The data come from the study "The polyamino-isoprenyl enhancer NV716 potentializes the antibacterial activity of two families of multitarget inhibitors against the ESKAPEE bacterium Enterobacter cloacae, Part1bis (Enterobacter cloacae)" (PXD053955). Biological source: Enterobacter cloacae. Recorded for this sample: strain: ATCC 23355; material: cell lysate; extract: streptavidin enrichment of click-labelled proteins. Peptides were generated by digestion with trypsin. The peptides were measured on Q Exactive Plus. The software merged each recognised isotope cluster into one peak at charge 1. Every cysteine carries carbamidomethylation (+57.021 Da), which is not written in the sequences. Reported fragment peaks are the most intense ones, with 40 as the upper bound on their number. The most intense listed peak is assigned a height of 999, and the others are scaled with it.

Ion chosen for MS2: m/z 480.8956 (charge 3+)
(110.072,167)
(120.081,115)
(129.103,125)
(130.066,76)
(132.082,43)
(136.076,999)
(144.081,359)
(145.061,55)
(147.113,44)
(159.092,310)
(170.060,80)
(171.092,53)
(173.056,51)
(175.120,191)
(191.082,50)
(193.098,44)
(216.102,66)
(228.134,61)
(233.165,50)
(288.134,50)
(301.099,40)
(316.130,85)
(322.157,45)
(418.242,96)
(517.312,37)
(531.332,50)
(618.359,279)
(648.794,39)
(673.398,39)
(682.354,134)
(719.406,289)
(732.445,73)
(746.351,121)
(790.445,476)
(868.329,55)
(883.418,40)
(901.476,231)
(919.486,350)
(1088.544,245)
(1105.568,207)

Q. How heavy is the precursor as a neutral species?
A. The value is 1439.665 Da, the product of (m/z − 1.00728) and 3.

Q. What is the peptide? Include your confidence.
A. DGYWEATSIKDR, firm

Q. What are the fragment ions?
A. 136.076 [imm Y] | 145.061 [a2] | 159.092 [imm W] | 173.056 [b2] | 175.120 [y1] | 288.134 [int(WE-CO)] | 316.130 [int(WE)] | 418.242 [y3] | 531.332 [y4] | 618.359 [y5] | 719.406 [y6] | 790.445 [y7] | 901.476 [y8-H2O] | 919.486 [y8] | 1088.544 [y9-NH3] | 1105.568 [y9]

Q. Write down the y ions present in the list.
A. y1, y3, y4, y5, y6, y7, y8 and y9.

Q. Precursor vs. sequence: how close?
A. The expected m/z is 480.8966, making the error -2.2 ppm.

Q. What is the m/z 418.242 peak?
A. What appears at m/z 418.242 is y3, namely the last 3 residues (KDR), charge 1+.